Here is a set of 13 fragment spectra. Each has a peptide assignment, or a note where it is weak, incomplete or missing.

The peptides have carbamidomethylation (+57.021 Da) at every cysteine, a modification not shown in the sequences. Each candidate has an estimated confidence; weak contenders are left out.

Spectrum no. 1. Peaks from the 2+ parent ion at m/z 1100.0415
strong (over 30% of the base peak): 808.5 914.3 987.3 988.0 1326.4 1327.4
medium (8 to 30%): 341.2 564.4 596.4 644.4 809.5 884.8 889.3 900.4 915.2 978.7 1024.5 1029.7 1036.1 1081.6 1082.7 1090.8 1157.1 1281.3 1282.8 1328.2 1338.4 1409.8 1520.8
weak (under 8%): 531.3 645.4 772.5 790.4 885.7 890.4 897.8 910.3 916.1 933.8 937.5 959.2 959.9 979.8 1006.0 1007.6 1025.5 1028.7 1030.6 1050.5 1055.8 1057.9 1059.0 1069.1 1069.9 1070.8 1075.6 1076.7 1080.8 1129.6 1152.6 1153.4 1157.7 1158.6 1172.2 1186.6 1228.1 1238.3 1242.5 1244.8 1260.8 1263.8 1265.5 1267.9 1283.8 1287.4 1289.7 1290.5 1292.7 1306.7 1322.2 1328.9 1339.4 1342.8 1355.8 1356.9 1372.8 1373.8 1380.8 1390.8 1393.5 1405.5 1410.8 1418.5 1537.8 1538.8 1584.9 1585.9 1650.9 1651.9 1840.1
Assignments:
y(3): 341.2
y(6): 596.4
y(8): 808.5
y(9): 937.5
y(10): 1024.5
y(11): 1152.6
y(13): 1409.8
y(14): 1537.8
y(15): 1650.9
y(18)^2+: 987.3
b(12): 1390.8
y(8)-H2O: 790.4
y(14)-NH3: 1520.8
b(5)-NH3: 531.3
b(6)-NH3: 644.4
b(7)-NH3: 772.5
b(8)-NH3: 900.4
b(10)-NH3: 1157.7
parent-H2O^2+: 1090.8
b(6)-NH3 13C: 645.4
y(10) 13C: 1025.5
y(13) 13C: 1410.8
y(14) 13C: 1538.8
y(15) 13C: 1651.9
Match: QPPPQLQQEQSEPDSPAPPK via the M+1 peak
Confidence: 0.99
Calculated mass: 2197.0651 Da

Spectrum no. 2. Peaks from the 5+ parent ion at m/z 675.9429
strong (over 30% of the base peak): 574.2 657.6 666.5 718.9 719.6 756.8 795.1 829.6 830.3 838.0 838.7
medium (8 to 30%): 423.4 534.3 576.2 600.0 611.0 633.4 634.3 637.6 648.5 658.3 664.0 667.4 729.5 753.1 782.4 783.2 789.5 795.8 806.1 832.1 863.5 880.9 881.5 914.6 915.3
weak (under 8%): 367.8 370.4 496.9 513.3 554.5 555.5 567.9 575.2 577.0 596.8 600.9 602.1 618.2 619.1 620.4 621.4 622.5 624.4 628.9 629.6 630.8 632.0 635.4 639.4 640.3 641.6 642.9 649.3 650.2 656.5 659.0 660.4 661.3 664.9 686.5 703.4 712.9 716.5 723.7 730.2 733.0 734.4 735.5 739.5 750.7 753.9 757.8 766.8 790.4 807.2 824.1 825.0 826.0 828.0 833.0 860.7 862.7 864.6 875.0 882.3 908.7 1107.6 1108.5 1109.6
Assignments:
y(16)^3+: 576.2
y(17)^3+: 600.0
y(18)^3+: 637.6
y(20)^3+: 718.9
y(21)^3+: 756.8
y(22)^3+: 795.1
y(23)^3+: 838.0
y(24)^3+: 880.9
y(25)^3+: 914.6
b(4): 534.3
b(5): 633.4
b(6): 734.4
b(9): 1107.6
b(10)^2+: 611.0
b(13)^2+: 789.5
y(15)-H2O^2+: 806.1
b(7) or y(16)^2+: 863.5
b(5) 13C: 634.3
b(6) 13C: 735.5
Match: RTEFVTEEDIEDLAPRPPVVTVMGHVDHGK via the M+2 peak
Confidence: 0.90
Calculated mass: 3372.6772 Da

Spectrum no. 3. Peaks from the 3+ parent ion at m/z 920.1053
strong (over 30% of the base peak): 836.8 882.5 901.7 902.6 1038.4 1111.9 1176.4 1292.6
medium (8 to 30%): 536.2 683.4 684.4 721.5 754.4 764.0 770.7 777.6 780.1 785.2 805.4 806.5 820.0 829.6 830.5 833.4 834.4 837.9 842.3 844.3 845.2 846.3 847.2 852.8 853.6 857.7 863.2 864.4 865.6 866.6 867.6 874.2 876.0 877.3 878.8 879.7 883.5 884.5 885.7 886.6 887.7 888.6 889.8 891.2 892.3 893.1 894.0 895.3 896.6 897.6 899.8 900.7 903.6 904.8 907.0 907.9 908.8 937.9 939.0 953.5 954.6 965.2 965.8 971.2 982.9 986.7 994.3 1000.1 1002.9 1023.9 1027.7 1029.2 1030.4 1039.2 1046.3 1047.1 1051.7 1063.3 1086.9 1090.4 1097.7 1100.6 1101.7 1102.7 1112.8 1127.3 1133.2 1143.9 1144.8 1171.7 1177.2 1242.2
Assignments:
y(4): 536.2
y(5): 683.4
y(6): 754.4
y(7): 882.5
y(8): 953.5
y(9): 1100.6
y(10): 1171.7
y(19)^2+: 1046.3
b(16)^2+: 829.6
b(20)^2+: 1038.4
b(21)^2+: 1111.9
b(22)^2+: 1176.4
y(5) 13C: 684.4
y(7) 13C: 883.5
y(8) 13C: 954.6
y(9) 13C: 1101.7
Match: MGLLDHAIEYAVESGAFAQAFEMTR via the M+1 peak
Confidence: 0.98
Calculated mass: 2756.2938 Da

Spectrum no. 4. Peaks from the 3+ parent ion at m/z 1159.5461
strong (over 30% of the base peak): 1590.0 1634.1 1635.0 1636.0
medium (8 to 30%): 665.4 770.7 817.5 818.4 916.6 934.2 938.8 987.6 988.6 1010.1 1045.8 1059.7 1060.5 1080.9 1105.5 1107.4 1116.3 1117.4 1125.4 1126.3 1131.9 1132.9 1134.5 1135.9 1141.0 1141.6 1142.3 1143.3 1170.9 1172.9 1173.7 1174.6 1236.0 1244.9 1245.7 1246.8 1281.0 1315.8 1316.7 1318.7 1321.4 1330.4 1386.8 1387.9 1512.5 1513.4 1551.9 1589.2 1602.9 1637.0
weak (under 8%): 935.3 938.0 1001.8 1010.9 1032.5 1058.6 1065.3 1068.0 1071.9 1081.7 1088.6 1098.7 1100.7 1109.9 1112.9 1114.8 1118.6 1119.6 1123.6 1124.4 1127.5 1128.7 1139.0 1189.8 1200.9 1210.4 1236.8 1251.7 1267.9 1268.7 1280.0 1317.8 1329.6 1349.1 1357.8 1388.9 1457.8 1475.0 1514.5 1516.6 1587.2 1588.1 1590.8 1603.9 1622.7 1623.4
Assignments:
y(9): 817.5
y(10): 916.6
y(11): 987.6
y(12): 1058.6
y(13): 1173.7
y(14): 1244.9
y(15): 1315.8
y(16): 1386.8
y(17): 1457.8
b(11): 1134.5
b(19)^2+: 1010.1
b(20)^2+: 1045.8
b(26)^2+: 1281.0
b(27)^2+: 1330.4
b(28)^2+: 1387.9
b(31)^2+: 1516.6
b(32)^2+: 1551.9
b(13)-H2O: 1316.7
b(27)-H2O^2+: 1321.4
y(35)^3+ or y(24)^2+: 1135.9
y(11) 13C: 988.6
y(13) 13C: 1174.6
y(14) 13C: 1245.7
Match: AAQHQAAEQQAAEQQVEQ[+0.9840]AAAAADAAVDDAAAAAGR via the M+1 peak
Confidence: 0.25
Close rivals: AAQHQAAEQQAAEQQVEQAAAAADAAVDDAAAAAGR via the M+2 peak - 0.20; AAQHQAAEQQAAEQQ[+0.9840]VEQAAAAADAAVDDAAAAAGR via the M+1 peak - 0.15; AAQHQAAEQQAAEQ[+0.9840]QVEQAAAAADAAVDDAAAAAGR via the M+1 peak - 0.15; none of these - 0.25
The 1 Da shift has two readings: isotope or deamidation.

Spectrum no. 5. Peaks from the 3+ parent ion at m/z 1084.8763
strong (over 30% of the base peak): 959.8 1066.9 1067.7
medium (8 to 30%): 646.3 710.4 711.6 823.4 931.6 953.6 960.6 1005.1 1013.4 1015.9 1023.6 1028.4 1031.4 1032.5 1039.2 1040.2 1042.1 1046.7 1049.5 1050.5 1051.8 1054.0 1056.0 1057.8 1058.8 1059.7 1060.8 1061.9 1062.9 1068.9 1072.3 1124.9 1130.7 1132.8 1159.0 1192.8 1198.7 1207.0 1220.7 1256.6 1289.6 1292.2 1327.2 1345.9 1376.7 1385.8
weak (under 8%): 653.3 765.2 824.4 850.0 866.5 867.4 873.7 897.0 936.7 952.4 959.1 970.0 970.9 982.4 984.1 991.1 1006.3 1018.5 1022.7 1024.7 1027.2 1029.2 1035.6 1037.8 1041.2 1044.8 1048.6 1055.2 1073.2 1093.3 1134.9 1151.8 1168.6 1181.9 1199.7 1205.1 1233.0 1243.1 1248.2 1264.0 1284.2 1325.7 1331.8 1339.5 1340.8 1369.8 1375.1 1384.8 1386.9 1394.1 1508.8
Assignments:
y(4): 653.3
y(5): 710.4
y(6): 823.4
y(7): 936.7
y(8): 1023.6
y(9): 1151.8
y(17)^2+: 1028.4
y(21)^2+: 1256.6
b(12): 1198.7
b(20)^2+: 1051.8
b(22)^2+: 1159.0
y(5) 13C: 711.6
y(6) 13C: 824.4
y(8) 13C: 1024.7
b(12) 13C: 1199.7
Match: ITAVVADAEDNVFEGLTDLQQSLLGM[+15.9949]LW[+31.9898]R
Confidence: 0.35
Close rivals: none of these - 0.65

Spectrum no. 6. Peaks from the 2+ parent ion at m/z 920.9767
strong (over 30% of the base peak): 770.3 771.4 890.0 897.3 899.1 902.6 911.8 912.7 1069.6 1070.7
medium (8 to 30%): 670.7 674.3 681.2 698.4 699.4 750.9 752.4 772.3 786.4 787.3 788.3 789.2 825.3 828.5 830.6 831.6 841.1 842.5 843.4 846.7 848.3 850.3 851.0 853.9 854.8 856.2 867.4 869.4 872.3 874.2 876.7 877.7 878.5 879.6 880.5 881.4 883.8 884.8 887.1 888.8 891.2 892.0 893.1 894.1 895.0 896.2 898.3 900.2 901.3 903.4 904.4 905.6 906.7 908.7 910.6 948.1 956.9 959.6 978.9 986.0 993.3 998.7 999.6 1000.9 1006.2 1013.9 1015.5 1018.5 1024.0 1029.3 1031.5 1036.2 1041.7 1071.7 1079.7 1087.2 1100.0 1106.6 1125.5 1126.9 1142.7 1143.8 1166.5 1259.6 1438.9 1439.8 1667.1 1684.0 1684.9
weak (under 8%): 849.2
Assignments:
y(8): 674.3
y(14): 1142.7
y(17): 1438.9
y(20): 1684.0
b(7): 698.4
b(13): 1166.5
b(7)-NH3: 681.2
b(9)-H2O: 848.3
y(20)^2+ or y(10)-H2O: 842.5
parent-H2O^2+: 911.8
b(7) 13C: 699.4
b(9)-H2O 13C: 849.2
y(14) 13C: 1143.8
y(17) 13C: 1439.8
y(20) 13C: 1684.9
Match: RTGSPAQPAGGSVAASAGAAR via the M+1 peak
Confidence: 0.35
Close rivals: none of these - 0.65

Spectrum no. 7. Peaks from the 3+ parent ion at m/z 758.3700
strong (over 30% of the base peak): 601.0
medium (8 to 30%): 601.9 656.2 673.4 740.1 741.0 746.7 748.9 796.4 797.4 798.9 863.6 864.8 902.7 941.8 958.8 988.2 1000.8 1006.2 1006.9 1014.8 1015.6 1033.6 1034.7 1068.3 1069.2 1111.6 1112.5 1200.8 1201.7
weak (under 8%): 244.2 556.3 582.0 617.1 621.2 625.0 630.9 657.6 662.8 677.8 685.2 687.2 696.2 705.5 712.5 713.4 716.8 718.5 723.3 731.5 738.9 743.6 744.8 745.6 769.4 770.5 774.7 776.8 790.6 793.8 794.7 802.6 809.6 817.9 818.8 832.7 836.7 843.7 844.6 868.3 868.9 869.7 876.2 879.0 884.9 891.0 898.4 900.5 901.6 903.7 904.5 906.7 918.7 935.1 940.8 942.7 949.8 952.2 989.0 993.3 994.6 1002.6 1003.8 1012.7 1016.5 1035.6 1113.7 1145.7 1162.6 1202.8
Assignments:
y(2): 244.2
y(8): 1033.6
y(10)^2+: 630.9
y(16)^2+: 988.2
y(17)^2+: 1068.3
b(5): 656.2
b(6): 769.4
b(7): 898.4
b(9): 1111.6
b(15)^2+: 958.8
b(16)^2+: 1014.8
b(16)-H2O^2+: 1006.2
y(8) 13C: 1034.7
b(9) 13C: 1112.5
Match: HCNMILENVKEMWTEIPK via the M+1 peak
Confidence: 0.99
Calculated mass: 2271.0850 Da

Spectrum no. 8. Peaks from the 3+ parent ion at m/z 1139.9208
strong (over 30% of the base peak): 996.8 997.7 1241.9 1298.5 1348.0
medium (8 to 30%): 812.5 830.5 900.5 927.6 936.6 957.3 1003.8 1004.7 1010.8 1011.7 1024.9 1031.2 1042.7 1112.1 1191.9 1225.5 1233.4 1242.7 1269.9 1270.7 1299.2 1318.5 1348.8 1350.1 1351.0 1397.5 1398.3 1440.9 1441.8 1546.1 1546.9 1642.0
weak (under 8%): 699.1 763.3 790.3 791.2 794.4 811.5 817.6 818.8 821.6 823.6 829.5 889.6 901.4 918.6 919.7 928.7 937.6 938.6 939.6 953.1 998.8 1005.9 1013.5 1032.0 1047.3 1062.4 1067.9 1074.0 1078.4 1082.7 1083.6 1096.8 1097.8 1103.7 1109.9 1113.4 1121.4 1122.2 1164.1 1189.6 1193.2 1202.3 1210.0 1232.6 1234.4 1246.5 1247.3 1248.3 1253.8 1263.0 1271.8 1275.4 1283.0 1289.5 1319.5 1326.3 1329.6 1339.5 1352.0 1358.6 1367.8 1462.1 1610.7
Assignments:
y(8): 927.6
y(9): 1042.7
y(17)^2+: 957.3
y(18)^2+: 1013.5
y(21)^2+: 1193.2
y(22)^2+: 1241.9
y(23)^2+: 1298.5
y(24)^2+: 1348.0
y(25)^2+: 1397.5
y(26)^2+: 1440.9
y(28)^2+: 1546.1
y(28)^3+: 1031.2
b(8): 823.6
b(9): 936.6
y(8) 13C: 928.7
Match: TPEPLSVVLPTEEIPCSGTRPDDNKPTVQIK
Confidence: 0.90
Calculated mass: 3416.7497 Da
Error: -2.7 ppm

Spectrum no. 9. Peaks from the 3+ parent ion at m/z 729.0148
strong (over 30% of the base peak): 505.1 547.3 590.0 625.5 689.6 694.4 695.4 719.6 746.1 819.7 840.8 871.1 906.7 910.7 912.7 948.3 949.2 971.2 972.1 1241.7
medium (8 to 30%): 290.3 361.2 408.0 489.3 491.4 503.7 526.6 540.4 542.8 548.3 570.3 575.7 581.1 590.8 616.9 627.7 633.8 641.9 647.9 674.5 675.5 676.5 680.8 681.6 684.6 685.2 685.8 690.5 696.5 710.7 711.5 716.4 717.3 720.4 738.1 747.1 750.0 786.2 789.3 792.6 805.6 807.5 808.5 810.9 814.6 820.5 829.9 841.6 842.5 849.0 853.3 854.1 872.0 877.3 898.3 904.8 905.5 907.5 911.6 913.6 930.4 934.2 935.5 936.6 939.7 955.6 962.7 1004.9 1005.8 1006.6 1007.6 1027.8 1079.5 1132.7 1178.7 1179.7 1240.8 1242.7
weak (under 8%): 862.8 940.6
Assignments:
y(2): 290.3
y(3): 361.2
y(4): 547.3
y(5): 694.4
y(6): 807.5
y(7): 935.5
y(15)^2+: 840.8
y(16)^2+: 898.3
b(10): 1079.5
b(10)^2+: 540.4
b(11)^2+: 590.0
b(12)^2+: 625.5
b(13)^2+: 689.6
b(14)^2+: 746.1
b(15)^2+: 819.7
b(16)^2+: 912.7
b(17)^2+: 948.3
b(4) or b(9)^2+: 505.1
y(4) 13C: 548.3
y(5) 13C: 695.4
y(6) 13C: 808.5
y(7) 13C: 936.6
Match: CDNDPHVVAAVAQLFWADR via the M+1 peak
Confidence: 0.95
Calculated mass: 2183.0218 Da

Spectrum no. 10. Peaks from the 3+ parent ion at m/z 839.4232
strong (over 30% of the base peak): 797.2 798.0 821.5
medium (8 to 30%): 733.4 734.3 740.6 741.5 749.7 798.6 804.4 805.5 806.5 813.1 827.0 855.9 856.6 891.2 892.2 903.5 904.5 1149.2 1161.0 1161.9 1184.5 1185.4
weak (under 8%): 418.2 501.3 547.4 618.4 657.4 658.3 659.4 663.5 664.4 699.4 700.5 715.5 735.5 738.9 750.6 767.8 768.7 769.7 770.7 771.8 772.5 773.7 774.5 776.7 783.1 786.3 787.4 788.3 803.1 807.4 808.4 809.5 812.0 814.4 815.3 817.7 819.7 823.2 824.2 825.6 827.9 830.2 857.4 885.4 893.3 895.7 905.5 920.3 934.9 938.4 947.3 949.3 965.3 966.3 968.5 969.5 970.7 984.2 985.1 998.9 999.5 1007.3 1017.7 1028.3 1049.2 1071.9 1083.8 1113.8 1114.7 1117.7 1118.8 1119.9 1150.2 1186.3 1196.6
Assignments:
y(4): 418.2
y(5): 547.4
y(6): 618.4
y(7): 733.4
y(8): 804.4
y(9): 903.5
y(11): 1117.7
b(5): 501.3
b(7): 657.4
b(8): 772.5
b(10): 968.5
b(12): 1196.6
b(15)^2+: 749.7
b(17)^2+: 855.9
b(18)^2+: 891.2
b(24)^2+: 1184.5
b(15)-H2O^2+: 740.6
b(16)-H2O^2+: 797.2
y(7) 13C: 734.3
Match: CVAGLGVDPVDLEATLVADAEEAAK via the M+3 peak
Confidence: 0.90
Calculated mass: 2512.2367 Da

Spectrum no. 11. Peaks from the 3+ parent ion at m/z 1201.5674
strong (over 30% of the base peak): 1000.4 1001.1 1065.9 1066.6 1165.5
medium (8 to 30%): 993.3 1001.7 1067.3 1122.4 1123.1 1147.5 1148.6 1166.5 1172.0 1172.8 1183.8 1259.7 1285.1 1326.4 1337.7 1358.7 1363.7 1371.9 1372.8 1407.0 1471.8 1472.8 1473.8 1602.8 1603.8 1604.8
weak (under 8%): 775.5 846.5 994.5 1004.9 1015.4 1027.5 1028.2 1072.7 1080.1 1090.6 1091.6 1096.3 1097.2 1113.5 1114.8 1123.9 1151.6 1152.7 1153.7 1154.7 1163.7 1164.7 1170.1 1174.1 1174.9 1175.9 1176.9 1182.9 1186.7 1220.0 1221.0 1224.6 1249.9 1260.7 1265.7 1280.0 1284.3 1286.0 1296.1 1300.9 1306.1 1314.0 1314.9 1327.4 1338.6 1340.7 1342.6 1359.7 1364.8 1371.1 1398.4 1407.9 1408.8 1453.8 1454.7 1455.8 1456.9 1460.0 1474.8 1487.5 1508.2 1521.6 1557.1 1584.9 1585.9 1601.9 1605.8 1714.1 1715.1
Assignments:
y(7): 775.5
y(8): 846.5
y(9): 993.3
y(10): 1090.6
y(19)^2+: 1000.4
y(20)^2+: 1065.9
y(21)^2+: 1122.4
y(22)^2+: 1172.0
y(25)^2+: 1285.1
y(28)^2+: 1407.0
b(13): 1259.7
b(14): 1358.7
b(15): 1471.8
b(16): 1602.8
b(15)-H2O: 1453.8
y(9) 13C: 994.5
y(10) 13C: 1091.6
b(13) 13C: 1260.7
b(14) 13C: 1359.7
b(15)-H2O 13C: 1454.7
b(15) 13C: 1472.8
b(16) 13C: 1603.8
Match: VDCDAEVAGDGGLVIMPGPVDESLNPFAGCLGNVR via the M+2 peak
Confidence: 0.85
Close rivals: none of these - 0.15
Calculated mass: 3599.6695 Da

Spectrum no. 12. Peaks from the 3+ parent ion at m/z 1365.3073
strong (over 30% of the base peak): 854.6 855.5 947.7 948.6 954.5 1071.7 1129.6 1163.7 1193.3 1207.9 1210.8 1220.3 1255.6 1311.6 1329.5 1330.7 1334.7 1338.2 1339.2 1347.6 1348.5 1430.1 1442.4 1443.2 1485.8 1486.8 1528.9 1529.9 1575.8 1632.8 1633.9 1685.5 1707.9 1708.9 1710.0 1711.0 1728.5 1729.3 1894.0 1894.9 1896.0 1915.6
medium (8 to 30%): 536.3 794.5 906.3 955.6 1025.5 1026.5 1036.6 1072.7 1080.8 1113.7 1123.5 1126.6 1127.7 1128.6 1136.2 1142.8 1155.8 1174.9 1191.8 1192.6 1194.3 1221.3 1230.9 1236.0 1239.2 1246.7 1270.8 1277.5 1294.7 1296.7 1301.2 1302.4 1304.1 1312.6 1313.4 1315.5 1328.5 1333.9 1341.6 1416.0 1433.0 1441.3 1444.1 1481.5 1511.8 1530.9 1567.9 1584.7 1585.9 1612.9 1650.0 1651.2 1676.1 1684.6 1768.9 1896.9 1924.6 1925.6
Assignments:
y(7): 794.5
y(8): 954.5
y(9): 1025.5
y(10): 1126.6
y(12): 1328.5
y(26)^2+: 1255.6
y(27)^2+: 1311.6
y(31)^2+: 1528.9
y(34)^2+: 1684.6
b(9): 1036.6
b(10): 1123.5
b(33)^2+: 1650.0
b(11)-H2O: 1192.6
b(22)-H2O^2+: 1127.7
y(8) 13C: 955.6
y(9) 13C: 1026.5
Match: FTEIFSPTLSSPYIALSDSTGGSSSGSSTTTACGYQTVAR via the M+2 peak
Confidence: 0.85
Close rivals: none of these - 0.15
Calculated mass: 4090.8954 Da

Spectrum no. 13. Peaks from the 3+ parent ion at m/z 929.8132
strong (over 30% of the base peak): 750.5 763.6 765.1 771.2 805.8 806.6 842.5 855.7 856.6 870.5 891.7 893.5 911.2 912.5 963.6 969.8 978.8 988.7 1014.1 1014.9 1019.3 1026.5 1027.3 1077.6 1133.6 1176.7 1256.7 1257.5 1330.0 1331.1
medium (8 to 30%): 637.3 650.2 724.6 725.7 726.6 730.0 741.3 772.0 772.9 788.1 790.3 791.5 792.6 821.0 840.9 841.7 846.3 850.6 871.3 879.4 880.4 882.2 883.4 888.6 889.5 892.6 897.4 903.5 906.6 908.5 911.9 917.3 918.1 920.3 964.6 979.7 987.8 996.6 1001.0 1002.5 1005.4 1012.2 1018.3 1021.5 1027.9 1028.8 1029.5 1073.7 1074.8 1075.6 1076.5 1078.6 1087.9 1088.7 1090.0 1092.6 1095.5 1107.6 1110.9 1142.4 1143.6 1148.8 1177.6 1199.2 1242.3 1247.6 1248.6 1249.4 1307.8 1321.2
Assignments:
y(5): 637.3
y(6): 750.5
y(8): 906.6
y(9): 963.6
y(10): 1077.6
y(11): 1176.7
y(19)^2+: 1092.6
y(20)^2+: 1142.4
y(23)^2+: 1330.0
b(7): 888.6
b(12)^2+: 724.6
b(13)^2+: 805.8
b(14)^2+: 855.7
b(15)^2+: 912.5
b(17)^2+: 969.8
b(18)^2+: 1019.3
y(9) 13C: 964.6
y(10) 13C: 1078.6
y(11) 13C: 1177.6
Match: KYVLVERPTDVFYVNGGVIDMDTR via the M+1 peak
Confidence: 0.55
Close rivals: KYVLVERPTDVFYVN[+0.9840]GGVIDMDTR - 0.40
The 1 Da shift has two readings: isotope or deamidation.

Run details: Taxon: Chlamydomonas reinhardtii. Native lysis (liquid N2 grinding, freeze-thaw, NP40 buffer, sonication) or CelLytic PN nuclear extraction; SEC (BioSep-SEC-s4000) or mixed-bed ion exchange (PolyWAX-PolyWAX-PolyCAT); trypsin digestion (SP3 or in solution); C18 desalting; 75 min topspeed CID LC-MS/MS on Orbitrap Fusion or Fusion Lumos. Proteins were subjected to digestion with trypsin. Fragments were measured at unit resolution, so match them within 0.5 m/z.